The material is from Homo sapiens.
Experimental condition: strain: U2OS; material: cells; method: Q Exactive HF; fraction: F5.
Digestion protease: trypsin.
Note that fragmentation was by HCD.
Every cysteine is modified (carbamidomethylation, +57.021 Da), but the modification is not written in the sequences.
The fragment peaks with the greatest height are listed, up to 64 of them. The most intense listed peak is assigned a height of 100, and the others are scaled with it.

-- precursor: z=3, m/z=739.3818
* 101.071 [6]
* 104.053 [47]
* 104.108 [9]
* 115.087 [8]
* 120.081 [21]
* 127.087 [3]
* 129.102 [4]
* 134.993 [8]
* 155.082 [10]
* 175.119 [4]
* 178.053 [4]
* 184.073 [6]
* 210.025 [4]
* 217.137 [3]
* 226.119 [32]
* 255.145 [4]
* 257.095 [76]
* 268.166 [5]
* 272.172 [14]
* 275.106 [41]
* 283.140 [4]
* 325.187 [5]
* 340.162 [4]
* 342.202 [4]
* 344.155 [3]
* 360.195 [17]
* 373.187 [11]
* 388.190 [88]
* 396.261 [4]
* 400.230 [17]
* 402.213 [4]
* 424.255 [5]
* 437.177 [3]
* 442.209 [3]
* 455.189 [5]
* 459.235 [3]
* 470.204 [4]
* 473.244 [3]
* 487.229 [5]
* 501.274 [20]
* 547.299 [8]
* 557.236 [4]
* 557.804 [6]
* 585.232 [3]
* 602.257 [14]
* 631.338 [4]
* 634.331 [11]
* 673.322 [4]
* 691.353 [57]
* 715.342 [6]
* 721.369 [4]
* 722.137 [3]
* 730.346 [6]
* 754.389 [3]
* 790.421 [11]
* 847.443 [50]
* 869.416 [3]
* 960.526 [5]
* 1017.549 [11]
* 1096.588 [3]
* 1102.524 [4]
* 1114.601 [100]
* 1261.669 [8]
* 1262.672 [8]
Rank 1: (ac)-TMLLDGGPQFPGLGVGSFGAPR [secure]
Mods: acetylation on the N-terminus; Elemental formula: C100H154N26O29S; Calculated monoisotopic mass: 2215.1096 Da; Mass error: +6.3 ppm; Share of listed intensity explained: 86%; Bond coverage: 17 of 21; From protein: Zinc finger protein ZIC 3 (ZIC3, O60481); Position in protein: 2-23; Measured neutral mass: 2215.124 Da; Order taken from the database: T1-M2, D5-G6, P8-Q9, G19-A20
Labelled peaks:
* 101.071 [6] immonium Q
* 104.053 [47] immonium M
* 104.108 [9] ?
* 115.087 [8] ?
* 120.081 [21] immonium F
* 127.087 [3] int. GP-CO
* 129.102 [4] ?
* 134.993 [8] ?
* 155.082 [10] int. GP
* 175.119 [4] y1
* 178.053 [4] ?
* 184.073 [6] ?
* 210.025 [4] ?
* 217.137 [3] ?
* 226.119 [32] int. PQ
* 255.145 [4] y2-NH3
* 257.095 [76] b2-H2O
* 268.166 [5] int. PGL
* 272.172 [14] y2
* 275.106 [41] b2
* 283.140 [4] int. GPQ
* 325.187 [5] int. PGLG
* 340.162 [4] int. GGPQ
* 342.202 [4] int. LLD
* 344.155 [3] ?
* 360.195 [17] a3
* 373.187 [11] int. PQF
* 388.190 [88] b3
* 396.261 [4] ?
* 400.230 [17] y4
* 402.213 [4] ?
* 424.255 [5] int. PGLGV
* 437.177 [3] ?
* 442.209 [3] ?
* 455.189 [5] ?
* 459.235 [3] ?
* 470.204 [4] ?
* 473.244 [3] int. MLLD
* 487.229 [5] ?
* 501.274 [20] b4
* 547.299 [8] y5
* 557.236 [4] ?
* 557.804 [6] y12++
* 585.232 [3] ?
* 602.257 [14] ?
* 631.338 [4] y13++
* 634.331 [11] y6
* 673.322 [4] b6
* 691.353 [57] y7
* 715.342 [6] ?
* 721.369 [4] ?
* 722.137 [3] ?
* 730.346 [6] b7
* 754.389 [3] ?
* 790.421 [11] y8
* 847.443 [50] y9
* 869.416 [3] ?
* 960.526 [5] y10
* 1017.549 [11] y11
* 1096.588 [3] y12-H2O
* 1102.524 [4] b10
* 1114.601 [100] y12
* 1261.669 [8] y13
* 1262.672 [8] y13 13C